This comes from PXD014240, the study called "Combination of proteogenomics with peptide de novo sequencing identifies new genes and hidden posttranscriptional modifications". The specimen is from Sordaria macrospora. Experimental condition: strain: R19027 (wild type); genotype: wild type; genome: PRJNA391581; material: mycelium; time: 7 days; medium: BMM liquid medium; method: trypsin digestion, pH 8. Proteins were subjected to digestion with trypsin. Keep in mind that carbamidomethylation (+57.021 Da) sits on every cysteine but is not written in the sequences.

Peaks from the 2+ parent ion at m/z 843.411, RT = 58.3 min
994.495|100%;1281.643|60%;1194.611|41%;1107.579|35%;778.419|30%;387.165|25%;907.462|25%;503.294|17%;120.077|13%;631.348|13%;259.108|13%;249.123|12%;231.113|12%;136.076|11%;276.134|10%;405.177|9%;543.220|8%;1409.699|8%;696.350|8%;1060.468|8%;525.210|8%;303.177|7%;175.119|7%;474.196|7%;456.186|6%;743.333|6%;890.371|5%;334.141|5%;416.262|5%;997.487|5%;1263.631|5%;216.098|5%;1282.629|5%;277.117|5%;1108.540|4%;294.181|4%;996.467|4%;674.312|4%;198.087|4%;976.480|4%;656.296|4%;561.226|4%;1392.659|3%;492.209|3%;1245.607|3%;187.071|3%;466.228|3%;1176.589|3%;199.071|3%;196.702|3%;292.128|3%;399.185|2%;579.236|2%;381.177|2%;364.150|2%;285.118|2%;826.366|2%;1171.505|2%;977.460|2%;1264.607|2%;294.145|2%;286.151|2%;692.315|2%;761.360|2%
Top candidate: EFQSSLSEFQSLQR 0.99
Mods: none
Calculated monoisotopic mass: 1684.8057 Da
Matched intensity: 77%
Protein match: t-SNARE coiled-coil homology domain-containing protein (SMACR_06768, A0A8S8ZRT6)
Protein positions: 110-123
Taxon: Sordaria macrospora
Residues whose order the peaks leave open: E1-F2
Explained peaks: [(175.12, "y1"), (303.18, "y2"), (416.26, "y3"), (503.29, "y4"), (631.35, "y5"), (778.42, "y6"), (907.46, "y7"), (994.50, "y8"), (1107.58, "y9"), (1194.61, "y10"), (1281.64, "y11"), (1409.70, "y12"), (277.12, "b2"), (405.18, "b3"), (492.21, "b4"), (579.24, "b5"), (286.15, "y2-17"), (976.48, "y8-18"), (977.46, "y8-17"), (1176.59, "y10-18"), (1263.63, "y11-18"), (1264.61, "y11-17"), (696.35, "y12-18^2"), (259.11, "b2-18"), (387.17, "b3-18"), (474.20, "b4-18"), (561.23, "b5-18"), (674.31, "b6-18"), (249.12, "a2"), (198.09, "QS-18 internal"), (216.10, "QS internal"), (276.13, "FQ internal"), (364.15, "SEF internal")]
Another precursor seems to contribute: EGFYQGIM(+15.99)NYGDFK (2+, m/z 842.87): b2 187.07, y2 294.18, b3 334.14, y4 466.23, y6 743.33, y7 890.37